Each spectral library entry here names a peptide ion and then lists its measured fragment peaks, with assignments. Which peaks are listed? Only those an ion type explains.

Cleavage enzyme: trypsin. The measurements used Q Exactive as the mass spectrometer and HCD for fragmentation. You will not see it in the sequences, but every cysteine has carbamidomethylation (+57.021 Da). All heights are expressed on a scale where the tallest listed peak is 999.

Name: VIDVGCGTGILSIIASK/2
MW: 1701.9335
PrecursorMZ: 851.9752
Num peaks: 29
129.1022 149 y_1-H2O
133.0428 53 imm(C(cam))
147.1126 91 y_1
185.1646 632 a_2
187.1075 229 internal DV-CO
201.1230 62 internal LS
213.1594 378 b_2
215.1024 99 internal DV
216.1344 47 y_2-H2O
218.0589 65 internal GC
229.1179 80 internal ID
234.1444 199 y_2
272.1236 91 internal DVG
305.1814 311 y_3
317.1278 62 internal VGC
328.1861 999 b_3
385.2071 61 internal IDVG
418.2652 263 y_4
531.3495 90 y_5
618.3812 212 y_6
731.4645 215 y_7
844.5507 52 y_8
901.5705 205 y_9
1002.6199 94 y_10
1059.6394 276 y_11
1219.6720 135 y_12
1276.6924 477 y_13
1375.7603 74 y_14
1490.7887 137 y_15
Probability: 0.99

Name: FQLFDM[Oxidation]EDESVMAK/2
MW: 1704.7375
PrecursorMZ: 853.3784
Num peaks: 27
120.0808 858 imm(F)
129.1022 135 y_1-H2O
130.0861 67 y_1-NH3
147.1125 126 y_1
200.1390 60 y_2-H2O
201.1230 36 y_2-NH3
218.1496 168 y_2
248.1382 48 a_2
259.1073 213 b_2-NH3
276.1338 999 b_2
349.1898 185 y_3
376.1864 47 internal LFD
389.1813 44 internal SVMA
389.2176 199 b_3
392.1111 38 internal DM[Oxidation]E
448.2584 72 y_4
535.2900 92 y_5
664.3317 77 y_6
779.3582 76 y_7
908.4013 89 y_8
991.4391 71 y_9-CH4SO
1055.4397 77 y_9
1106.4666 126 y_10-CH4SO
1170.4641 138 y_10
1253.5341 147 y_11-CH4SO
1317.5327 120 y_11
1430.6143 95 y_12
Probability: 0.99

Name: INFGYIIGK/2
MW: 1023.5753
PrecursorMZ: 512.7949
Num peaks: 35
84.0812 73 imm(K-NH3)
86.0969 999 imm(L/I)
87.0557 24 imm(N)
120.0808 108 imm(F)
129.1022 88 y_1-H2O
130.0862 33 y_1-NH3
136.0755 90 imm(Y)
143.1178 13 internal IG-CO
147.1126 67 y_1
171.1127 12 internal IG
186.1236 29 y_2-H2O
187.1075 15 y_2-NH3
200.1391 32 a_2
204.1341 120 y_2
211.1075 50 b_2-NH3
221.0919 13 internal GY
228.1339 118 b_2
234.1235 47 internal NF-CO
262.1182 28 internal NF
277.1544 13 internal YI
317.2177 120 y_3
319.1396 25 internal NFG
334.1755 46 internal GYI
368.1600 55 internal FGY
415.1979 11 b_4-NH3
430.3018 39 y_4
481.2444 29 internal FGYI
482.2030 22 internal NFGY
578.2606 16 b_5-NH3
593.3638 17 y_5
595.2869 11 b_5
650.3868 47 y_6
797.4532 47 y_7
894.4713 16 y_8-NH3
911.4979 35 y_8
Probability: 0.99